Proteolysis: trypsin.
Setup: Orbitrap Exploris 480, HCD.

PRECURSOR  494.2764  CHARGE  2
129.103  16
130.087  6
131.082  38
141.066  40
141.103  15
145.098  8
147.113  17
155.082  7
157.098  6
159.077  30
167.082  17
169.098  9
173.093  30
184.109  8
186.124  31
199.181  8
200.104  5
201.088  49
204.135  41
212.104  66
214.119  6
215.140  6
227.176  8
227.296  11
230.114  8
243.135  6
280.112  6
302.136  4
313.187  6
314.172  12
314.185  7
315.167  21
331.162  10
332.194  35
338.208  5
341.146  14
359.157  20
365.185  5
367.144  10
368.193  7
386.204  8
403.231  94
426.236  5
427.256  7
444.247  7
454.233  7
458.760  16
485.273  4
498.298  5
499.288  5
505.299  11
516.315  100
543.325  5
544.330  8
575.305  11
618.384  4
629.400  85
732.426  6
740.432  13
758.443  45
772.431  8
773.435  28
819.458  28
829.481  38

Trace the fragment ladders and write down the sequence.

Precursor m/z 494.2764, charge 2+, neutral mass 986.538 Da.

In the y series, reading runs from the C-terminus and begins at water plus a proton (19.018):
y1 147.113: +128.095 = K
y2 204.135: +57.022 = G
y3 332.194: +128.059 = Q
y4 403.231: +71.037 = A
y5 516.315: +113.084 = L/I
y6 629.400: +113.085 = L/I
y7 758.443: +129.043 = E
y8 829.481: +71.038 = A
Step from the last y ion to MH+: 158.06 = a gap (could be A + S, or G + T, in either order)

Reading the b ions from the N-terminus, with a proton (1.007) as the start:
b2 159.077: +158.070 = a gap (could be A + S, or G + T, in either order)
b3 230.114: +71.037 = A
b4 359.157: +129.043 = E

The steps fix <158.070>AELLAQGK, where a mass stands for residues that they leave open. L stands for leucine or isoleucine, which have the same mass.

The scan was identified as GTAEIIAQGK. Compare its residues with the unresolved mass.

The gap of 158.070 is GT, calculated 158.069.
Calculated mass 986.540 Da; observed 986.538 Da.

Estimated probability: 0.99
Fragment ions:
147.113  y1
204.135  y2
332.194  y3
403.231  y4
516.315  y5
629.400  y6
758.443  y7
829.481  y8
159.077  b2
230.114  b3
359.157  b4
129.103  y1-18
130.087  y1-17
186.124  y2-18
314.185  y3-18
315.167  y3-17
386.204  y4-17
499.288  y5-17
740.432  y7-18
141.066  b2-18
212.104  b3-18
341.146  b4-18
454.233  b5-18
131.082  a2
331.162  a4
485.273  precursor-18^2
145.098  int TA-28
155.082  int TA-18
173.093  int TA
199.181  int II-28
200.104  int AQ
201.088  int AE
215.140  int EI-28
227.176  int II
243.135  int EI
302.136  int TAE
313.187  int IAQ
314.172  int AEI
427.256  int AEII